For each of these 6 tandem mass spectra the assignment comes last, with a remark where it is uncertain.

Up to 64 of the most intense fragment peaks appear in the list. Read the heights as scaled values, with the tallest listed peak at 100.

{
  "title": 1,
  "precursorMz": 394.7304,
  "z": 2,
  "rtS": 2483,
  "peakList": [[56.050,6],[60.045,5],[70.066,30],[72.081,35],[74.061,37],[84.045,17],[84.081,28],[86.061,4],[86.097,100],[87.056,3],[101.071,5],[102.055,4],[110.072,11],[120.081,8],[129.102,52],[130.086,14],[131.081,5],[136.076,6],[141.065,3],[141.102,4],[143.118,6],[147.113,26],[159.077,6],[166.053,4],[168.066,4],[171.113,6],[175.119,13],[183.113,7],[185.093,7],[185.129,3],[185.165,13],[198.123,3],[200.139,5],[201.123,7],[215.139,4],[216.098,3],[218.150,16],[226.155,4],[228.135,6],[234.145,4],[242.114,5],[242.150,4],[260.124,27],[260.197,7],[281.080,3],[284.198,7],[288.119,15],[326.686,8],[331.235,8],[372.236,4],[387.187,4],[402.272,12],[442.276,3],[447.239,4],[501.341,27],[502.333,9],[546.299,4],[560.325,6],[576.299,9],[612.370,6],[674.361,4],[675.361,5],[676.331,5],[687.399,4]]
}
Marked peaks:
147.113 y(1)+ +K
218.150 y(2)+ +A
331.235 y(3)+ +L
402.272 y(4)+ +A
501.341 y(5)+ +V
159.077 b(1)+ +(+57.02)-T
288.119 b(2)+ +E
387.187 b(3)+ +V
129.102 y(1)-H2O+
130.086 y(1)-NH3+
200.139 y(2)-H2O+
201.123 y(2)-NH3+
612.370 y(6)-H2O+
131.081 a(1)+
260.124 a(2)+
143.118 internal-VA-CO
171.113 internal-VA
185.129 internal-AL
284.198 internal-VAL
72.081 V immonium
74.061 T immonium
84.045 E-H2O immonium
84.081 K-NH3 immonium
86.097 L/I immonium
102.055 E immonium
Candidate: (+57.02)-TEVALAK, probability 75%; TE(+57.02)VALAK, probability 10%
The doubt is over which residue is modified.

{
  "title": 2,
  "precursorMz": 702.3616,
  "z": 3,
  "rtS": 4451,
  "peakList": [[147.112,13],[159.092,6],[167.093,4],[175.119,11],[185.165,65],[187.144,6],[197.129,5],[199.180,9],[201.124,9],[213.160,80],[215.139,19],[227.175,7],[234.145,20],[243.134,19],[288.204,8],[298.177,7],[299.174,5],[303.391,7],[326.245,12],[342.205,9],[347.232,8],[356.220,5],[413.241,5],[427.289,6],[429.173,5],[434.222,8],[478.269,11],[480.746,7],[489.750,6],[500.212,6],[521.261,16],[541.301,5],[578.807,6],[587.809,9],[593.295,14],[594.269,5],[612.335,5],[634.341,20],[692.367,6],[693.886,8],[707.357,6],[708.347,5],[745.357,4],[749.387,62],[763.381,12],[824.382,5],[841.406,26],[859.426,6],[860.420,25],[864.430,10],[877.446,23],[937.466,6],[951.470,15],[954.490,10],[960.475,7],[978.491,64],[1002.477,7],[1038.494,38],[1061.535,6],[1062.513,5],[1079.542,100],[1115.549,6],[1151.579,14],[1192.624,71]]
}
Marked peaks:
147.112 y(1)+ +K
434.222 y(4)+ +SAE
521.261 y(5)+ +S
634.341 y(6)+ +I
763.381 y(7)+ +E
864.430 y(8)+ +T
951.470 y(9)+ +S
1038.494 y(10)+ +S
1151.579 y(11)+ +I
243.134 b(2)+ +IE
342.205 b(3)+ +V
413.241 b(4)+ +A
541.301 b(5)+ +Q
612.335 b(6)+ +A
841.406 b(8)+ +ND
954.490 b(9)+ +I
824.382 b(8)-NH3+
937.466 b(9)-NH3+
215.139 a(2)+
299.174 internal-VAQ
429.173 internal-QAND
Candidate: IEVAQANDIISSTEISSAEK, probability 99%
Elemental formula: C88H149N23O36
Calculated monoisotopic mass: 2104.0536 Da
Error: +4.5 ppm

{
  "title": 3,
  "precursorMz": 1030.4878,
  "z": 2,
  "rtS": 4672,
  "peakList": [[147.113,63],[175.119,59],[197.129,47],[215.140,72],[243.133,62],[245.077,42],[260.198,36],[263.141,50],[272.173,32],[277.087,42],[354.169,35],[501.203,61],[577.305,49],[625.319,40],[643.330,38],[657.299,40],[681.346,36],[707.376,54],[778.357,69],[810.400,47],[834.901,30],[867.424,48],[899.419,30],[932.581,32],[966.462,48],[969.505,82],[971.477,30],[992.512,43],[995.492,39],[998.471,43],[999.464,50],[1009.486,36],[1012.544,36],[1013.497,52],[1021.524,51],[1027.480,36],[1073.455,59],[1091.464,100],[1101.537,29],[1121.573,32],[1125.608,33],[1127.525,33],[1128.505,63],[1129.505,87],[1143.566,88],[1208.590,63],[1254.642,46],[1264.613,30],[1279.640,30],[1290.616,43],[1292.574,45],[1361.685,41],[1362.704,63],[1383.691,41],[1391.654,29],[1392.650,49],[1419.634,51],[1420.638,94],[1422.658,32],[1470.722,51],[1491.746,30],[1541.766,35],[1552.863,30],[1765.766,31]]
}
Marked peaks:
263.141 y(2)+ +IM
969.505 y(9)+
1125.608 y(10)+ +R
1254.642 y(11)+ +E
1383.691 y(12)+ +E
1470.722 y(13)+ +S
1541.766 y(14)+ +A
243.133 b(2)+ +EI
1091.464 b(9)+
778.357 b(14)++
834.901 b(15)++ +L
899.419 b(16)++ +E
354.169 b(3)-H2O+
501.203 b(4)-H2O+
1073.455 b(9)-H2O+
215.140 a(2)+
Candidate: EIEM(+15.99)ASEERPPAQALEIM, probability 99%
Elemental formula: C86H142N22O32S2
Calculated monoisotopic mass: 2058.9602 Da
Error: +0.4 ppm

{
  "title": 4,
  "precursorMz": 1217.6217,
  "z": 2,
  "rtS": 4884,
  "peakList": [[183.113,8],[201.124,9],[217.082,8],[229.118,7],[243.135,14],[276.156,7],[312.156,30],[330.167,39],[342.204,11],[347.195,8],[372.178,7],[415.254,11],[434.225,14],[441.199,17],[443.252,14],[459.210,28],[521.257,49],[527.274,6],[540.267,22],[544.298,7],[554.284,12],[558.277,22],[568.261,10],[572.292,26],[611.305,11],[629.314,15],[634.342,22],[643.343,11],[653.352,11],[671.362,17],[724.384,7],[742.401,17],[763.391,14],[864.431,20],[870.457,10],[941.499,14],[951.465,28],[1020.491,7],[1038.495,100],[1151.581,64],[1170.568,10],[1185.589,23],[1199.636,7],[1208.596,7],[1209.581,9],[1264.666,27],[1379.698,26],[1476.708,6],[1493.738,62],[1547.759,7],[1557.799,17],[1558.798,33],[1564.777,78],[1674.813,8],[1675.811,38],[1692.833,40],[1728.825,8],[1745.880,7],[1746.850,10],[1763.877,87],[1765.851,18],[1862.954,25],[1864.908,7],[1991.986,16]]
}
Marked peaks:
276.156 y(2)+ +EK
347.195 y(3)+ +A
434.225 y(4)+ +S
521.257 y(5)+ +S
634.342 y(6)+ +I
763.391 y(7)+ +E
864.431 y(8)+ +T
951.465 y(9)+ +S
1038.495 y(10)+ +S
1151.581 y(11)+ +I
1264.666 y(12)+ +I
1379.698 y(13)+ +D
1493.738 y(14)+ +N
1564.777 y(15)+ +A
1692.833 y(16)+ +Q
1763.877 y(17)+ +A
1862.954 y(18)+ +V
1991.986 y(19)+ +E
201.124 b(2)+ +LS
330.167 b(3)+ +E
443.252 b(4)+ +I
572.292 b(5)+ +E
671.362 b(6)+ +V
742.401 b(7)+ +A
870.457 b(8)+ +Q
941.499 b(9)+ +A
1170.568 b(11)+ +ND
1020.491 y(10)-H2O+
1476.708 y(14)-NH3+
1547.759 y(15)-NH3+
1674.813 y(16)-H2O+
1675.811 y(16)-NH3+
1746.850 y(17)-NH3+
183.113 b(2)-H2O+
312.156 b(3)-H2O+
554.284 b(5)-H2O+
653.352 b(6)-H2O+
724.384 b(7)-H2O+
415.254 a(4)+
544.298 a(5)+
217.082 internal-SE
229.118 internal-EV
243.135 internal-EI
342.204 internal-IEV
372.178 internal-EIE
459.210 internal-SEIE
Candidate: LSEIEVAQANDIISSTEISSAEK, probability 99%
Elemental formula: C102H172N26O42
Calculated monoisotopic mass: 2433.2122 Da
Error: +6.8 ppm

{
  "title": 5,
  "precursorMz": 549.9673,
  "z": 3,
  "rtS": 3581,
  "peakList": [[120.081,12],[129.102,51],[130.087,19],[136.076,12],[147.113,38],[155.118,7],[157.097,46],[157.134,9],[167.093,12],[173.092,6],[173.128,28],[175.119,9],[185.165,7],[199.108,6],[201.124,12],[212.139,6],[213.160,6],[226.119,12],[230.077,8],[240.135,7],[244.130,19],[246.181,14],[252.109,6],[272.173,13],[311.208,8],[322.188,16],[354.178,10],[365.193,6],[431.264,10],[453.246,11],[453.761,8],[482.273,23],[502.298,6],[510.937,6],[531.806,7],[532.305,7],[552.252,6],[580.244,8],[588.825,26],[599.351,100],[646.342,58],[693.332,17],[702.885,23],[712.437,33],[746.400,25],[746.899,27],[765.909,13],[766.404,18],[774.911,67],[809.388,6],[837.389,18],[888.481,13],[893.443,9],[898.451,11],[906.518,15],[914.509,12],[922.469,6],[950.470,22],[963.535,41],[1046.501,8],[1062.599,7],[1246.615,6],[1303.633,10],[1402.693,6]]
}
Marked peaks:
147.113 y(1)+ +K
246.181 y(2)+ +V
431.264 y(5)+ +GGA
502.298 y(6)+ +A
599.351 y(7)+ +P
712.437 y(8)+ +L
906.518 y(9)+ +H(+57.02)
453.761 y(9)++
963.535 y(10)+ +G
482.273 y(10)++
1062.599 y(11)+ +V
531.806 y(11)++
588.825 y(12)++ +N
646.342 y(13)++ +D
702.885 y(14)++ +L
746.400 y(15)++ +S
774.911 y(16)++ +G
157.097 b(2)+ +VG
244.130 b(3)+ +S
1402.693 b(15)+
130.087 y(1)-NH3+
765.909 y(16)-H2O++
766.404 y(16)-NH3++
226.119 b(3)-H2O+
129.102 a(2)+
173.128 internal-SL-CO
201.124 internal-SL
230.077 internal-DN
252.109 internal-GH(+57.02)
354.178 internal-PAGGA
365.193 internal-GH(+57.02)L
453.246 internal-PAGGAV
532.305 y(11)++ isotope
746.899 y(15)++ isotope
Candidate: VGSLDNVGH(+57.02)LPAGGAVK, probability 90%
Elemental formula: C71H118N22O23
Calculated monoisotopic mass: 1646.8740 Da
Error: +3.7 ppm

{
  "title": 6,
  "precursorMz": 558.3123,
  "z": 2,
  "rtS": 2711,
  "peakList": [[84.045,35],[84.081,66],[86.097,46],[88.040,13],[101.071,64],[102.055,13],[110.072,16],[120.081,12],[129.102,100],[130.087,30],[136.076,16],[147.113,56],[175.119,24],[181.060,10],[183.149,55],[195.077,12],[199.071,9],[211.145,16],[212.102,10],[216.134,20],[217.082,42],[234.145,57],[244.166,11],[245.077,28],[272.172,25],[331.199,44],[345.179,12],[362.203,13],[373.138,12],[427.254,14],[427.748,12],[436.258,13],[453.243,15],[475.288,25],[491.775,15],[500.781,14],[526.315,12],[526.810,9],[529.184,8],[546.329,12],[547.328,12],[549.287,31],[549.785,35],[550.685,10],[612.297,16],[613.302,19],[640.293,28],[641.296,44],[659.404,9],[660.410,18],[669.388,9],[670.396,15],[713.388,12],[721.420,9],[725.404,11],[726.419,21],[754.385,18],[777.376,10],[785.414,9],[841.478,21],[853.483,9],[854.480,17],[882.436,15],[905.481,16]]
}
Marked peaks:
147.113 y(1)+ +K
234.145 y(2)+ +S
331.199 y(3)+ +P
777.376 y(7)+
905.481 y(8)+ +K
453.243 y(8)++
211.145 b(2)+ +PI
129.102 y(1)-H2O+
130.087 y(1)-NH3+
216.134 y(2)-H2O+
713.388 y(7)-CH4SO+
841.478 y(8)-CH4SO+
500.781 y(9)-H2O++
183.149 a(2)+
526.315 precursor-CH4SO++
84.081 K-NH3 immonium
86.097 L/I immonium
88.040 D immonium
Candidate: PIKM(+15.99)DLAPSK, probability 99%
Elemental formula: C49H86N12O15S
Calculated monoisotopic mass: 1114.6056 Da
Error: +4.0 ppm

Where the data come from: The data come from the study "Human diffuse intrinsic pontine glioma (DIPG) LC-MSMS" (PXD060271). Source organism: Homo sapiens. Conditions of this sample: material: cells; extract: anti-Flag immunoprecipitation. Protein digestion was performed with trypsin. The mass spectrometer used was Q Exactive HF, with HCD as the fragmentation method.